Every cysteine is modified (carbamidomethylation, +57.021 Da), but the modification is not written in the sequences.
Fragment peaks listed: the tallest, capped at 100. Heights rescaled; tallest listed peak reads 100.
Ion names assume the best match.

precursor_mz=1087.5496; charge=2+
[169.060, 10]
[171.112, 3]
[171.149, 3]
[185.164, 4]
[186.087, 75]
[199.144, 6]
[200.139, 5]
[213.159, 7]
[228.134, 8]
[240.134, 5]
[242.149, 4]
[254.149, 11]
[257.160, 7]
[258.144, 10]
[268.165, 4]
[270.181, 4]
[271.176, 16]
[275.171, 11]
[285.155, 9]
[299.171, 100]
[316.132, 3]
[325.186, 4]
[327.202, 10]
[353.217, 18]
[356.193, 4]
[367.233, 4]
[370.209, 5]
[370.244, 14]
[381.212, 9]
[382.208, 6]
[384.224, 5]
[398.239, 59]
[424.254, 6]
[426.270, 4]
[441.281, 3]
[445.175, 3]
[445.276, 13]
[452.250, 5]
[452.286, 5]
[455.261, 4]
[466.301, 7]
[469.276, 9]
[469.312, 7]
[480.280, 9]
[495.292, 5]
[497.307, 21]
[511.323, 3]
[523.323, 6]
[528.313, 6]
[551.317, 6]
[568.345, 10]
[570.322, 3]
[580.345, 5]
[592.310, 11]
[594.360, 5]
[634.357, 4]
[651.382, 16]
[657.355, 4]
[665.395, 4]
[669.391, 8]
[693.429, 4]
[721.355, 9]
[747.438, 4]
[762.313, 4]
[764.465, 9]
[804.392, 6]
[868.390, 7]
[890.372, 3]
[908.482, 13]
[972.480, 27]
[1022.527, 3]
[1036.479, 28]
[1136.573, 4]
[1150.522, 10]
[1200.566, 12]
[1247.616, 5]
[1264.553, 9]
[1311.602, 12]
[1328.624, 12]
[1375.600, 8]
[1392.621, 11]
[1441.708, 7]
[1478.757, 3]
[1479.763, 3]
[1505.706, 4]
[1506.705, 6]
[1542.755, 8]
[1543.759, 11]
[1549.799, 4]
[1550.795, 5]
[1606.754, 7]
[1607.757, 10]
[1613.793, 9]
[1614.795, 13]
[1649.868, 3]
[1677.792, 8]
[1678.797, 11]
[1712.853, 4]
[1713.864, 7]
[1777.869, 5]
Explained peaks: 275.17 y(2) +QK, 445.28 y(4) +GI, 592.31 y(5) +M[Oxidation], 721.36 y(6) +E, 868.39 y(7) +M[Oxidation], 1036.48 y(9) +PA, 1150.52 y(10) +N, 1264.55 y(11) +N, 1392.62 y(12) +Q, 1505.71 y(13) +I, 1606.75 y(14) +T, 1677.79 y(15) +A, 186.09 b(2) +AN, 299.17 b(3) +I, 398.24 b(4) +V, 497.31 b(5) +V, 568.35 b(6) +A, 669.39 b(7) +T, 257.16 y(2)-H2O, 258.14 y(2)-NH3, 370.24 y(3)-H2O, 528.31 y(5)-CH4SO, 657.36 y(6)-CH4SO, 804.39 y(7)-CH4SO, 972.48 y(9)-CH4SO, 1200.57 y(11)-CH4SO, 1328.62 y(12)-CH4SO, 1375.60 y(12)-NH3, 1441.71 y(13)-CH4SO, 1542.76 y(14)-CH4SO, 1613.79 y(15)-CH4SO, 1712.85 y(16)-CH4SO, 169.06 b(2)-NH3, 381.21 b(4)-NH3, 480.28 b(5)-NH3, 551.32 b(6)-NH3, 651.38 b(7)-H2O, 764.47 b(8)-H2O, 271.18 a(3), 469.31 a(5), 171.11 internal VA, 171.15 internal VV-CO, 185.16 internal IV-CO, 199.14 internal VV, 200.14 internal NI-CO, 213.16 internal IV, 228.13 internal NI, 242.15 internal IQ, 270.18 internal VVA, 316.13 internal PAM[Oxidation], 327.20 internal NIV, 356.19 internal IQN, 426.27 internal NIVV, 445.18 internal PAM[Oxidation]E, 1506.71 y(13)+i, 1543.76 y(14)-CH4SO+i, 1607.76 y(14)+i, 1614.80 y(15)-CH4SO+i, 1678.80 y(15)+i, 1713.86 y(16)-CH4SO+i
Match: ANIVVATIQNNPAM[Oxidation]EM[Oxidation]GIQK (very high, 99%)
Elemental formula: C91H156N26O31S2
Intensity explained: 77%
Protein's organism: Methanothermobacter thermautotrophicus
Neutral mass: 2173.085 Da
Residues whose order the peaks leave open: A1-N2, P12-A13, G17-I18, Q19-K20

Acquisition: Sample details: organism: SEM1b microbial consortium (Ruminiclostridium thermocellum, Coprothermobacter proteolyticus, Methanothermobacter thermautotrophicus and others); material: cells from culture; medium: spruce cellulose medium; time: 18 h. Protein digestion was performed with trypsin. Fragmentation by HCD; spectra measured on Q Exactive.